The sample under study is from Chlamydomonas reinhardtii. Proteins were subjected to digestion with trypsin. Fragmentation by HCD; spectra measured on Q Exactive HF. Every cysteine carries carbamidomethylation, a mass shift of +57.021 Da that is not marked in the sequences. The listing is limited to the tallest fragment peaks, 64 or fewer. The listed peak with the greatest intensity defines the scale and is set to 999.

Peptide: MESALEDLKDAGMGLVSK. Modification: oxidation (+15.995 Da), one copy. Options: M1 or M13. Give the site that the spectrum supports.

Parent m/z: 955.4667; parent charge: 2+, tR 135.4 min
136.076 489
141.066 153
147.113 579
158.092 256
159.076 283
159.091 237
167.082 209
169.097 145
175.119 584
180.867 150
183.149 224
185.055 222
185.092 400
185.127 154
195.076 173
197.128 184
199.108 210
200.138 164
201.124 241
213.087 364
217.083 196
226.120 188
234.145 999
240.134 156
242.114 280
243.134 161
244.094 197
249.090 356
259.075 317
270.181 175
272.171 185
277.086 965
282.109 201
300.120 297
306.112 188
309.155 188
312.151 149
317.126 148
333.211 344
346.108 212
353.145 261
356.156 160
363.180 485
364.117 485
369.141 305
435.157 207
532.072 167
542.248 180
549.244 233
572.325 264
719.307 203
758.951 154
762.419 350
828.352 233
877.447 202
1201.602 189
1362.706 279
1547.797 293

The modification resides on M1; written in full, M(+15.99)ESALEDLKDAGMGLVSK. M1 accounts for b2 at 277.086, b3 at 364.117 and y8 at 762.419, which M13 cannot do.

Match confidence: 0.99
Annotation: 234.145 y2; 277.086 b2; 147.113 y1; 364.117 b3; 213.087 b2-CH4SO; 249.090 a2; 762.419 y8; 333.211 y3; 259.075 b2-H2O; 300.120 b3-CH4SO; 1362.706 y13; 346.108 b3-H2O; 435.157 b4; 877.447 y9; 244.094 DAG internal; 270.181 GLV internal; 317.126 AGMG internal